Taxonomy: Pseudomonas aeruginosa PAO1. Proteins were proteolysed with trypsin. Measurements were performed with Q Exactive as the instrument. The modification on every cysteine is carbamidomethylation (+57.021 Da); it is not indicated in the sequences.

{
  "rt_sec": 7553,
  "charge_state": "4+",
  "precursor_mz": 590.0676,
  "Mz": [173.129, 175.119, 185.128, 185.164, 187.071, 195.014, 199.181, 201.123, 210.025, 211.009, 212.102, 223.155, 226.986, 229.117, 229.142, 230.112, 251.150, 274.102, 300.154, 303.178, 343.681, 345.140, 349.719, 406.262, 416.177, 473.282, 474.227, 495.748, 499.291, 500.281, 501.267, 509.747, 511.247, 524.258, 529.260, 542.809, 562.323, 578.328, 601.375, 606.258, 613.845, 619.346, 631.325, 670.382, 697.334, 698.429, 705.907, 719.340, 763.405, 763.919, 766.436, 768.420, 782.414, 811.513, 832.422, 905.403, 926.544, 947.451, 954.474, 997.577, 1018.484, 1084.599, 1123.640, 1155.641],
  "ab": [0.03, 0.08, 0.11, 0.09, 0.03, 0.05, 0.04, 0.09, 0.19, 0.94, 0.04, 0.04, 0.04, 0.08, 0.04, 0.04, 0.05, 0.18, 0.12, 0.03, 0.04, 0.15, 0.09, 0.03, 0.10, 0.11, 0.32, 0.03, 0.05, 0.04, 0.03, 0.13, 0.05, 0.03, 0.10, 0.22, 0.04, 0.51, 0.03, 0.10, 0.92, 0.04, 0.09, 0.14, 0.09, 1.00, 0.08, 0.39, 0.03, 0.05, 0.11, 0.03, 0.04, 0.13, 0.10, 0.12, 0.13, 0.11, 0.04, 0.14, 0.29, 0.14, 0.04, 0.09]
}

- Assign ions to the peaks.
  {"y1 +R": 175.119, "y3 +AG": 303.178, "y5 +AV": 473.282, "y6 +K": 601.375, "y7 +P": 698.429, "y7^2": 349.719, "y8 +I": 811.513, "y8^2": 406.262, "y9 +D": 926.544, "y10 +A": 997.577, "y10^2": 499.291, "y11 +S": 1084.599, "y11^2": 542.809, "y12 +A": 1155.641, "y12^2": 578.328, "y13^2 +A": 613.845, "y14^2 +I": 670.382, "y15^2 +A": 705.907, "b5": 606.258, "b6 +L": 719.340, "b7 +I": 832.422, "b8 +D": 947.451, "b8^2": 474.227, "b9 +A": 1018.484, "b9^2": 509.747, "b7-64": 768.420, "internal AI": 185.128, "internal DA": 187.071, "internal ID-28": 201.123, "internal AAS-18": 212.102, "internal ID": 229.117, "internal AAS": 230.112, "internal SAD": 274.102, "internal IDA": 300.154, "internal ASAD": 345.140}

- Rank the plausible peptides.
  M[+15.9949]NKSELIDAIAASADIPKAVAGR (firm)

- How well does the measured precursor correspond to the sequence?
  We calculate m/z 590.0678, so the error is -0.3 ppm.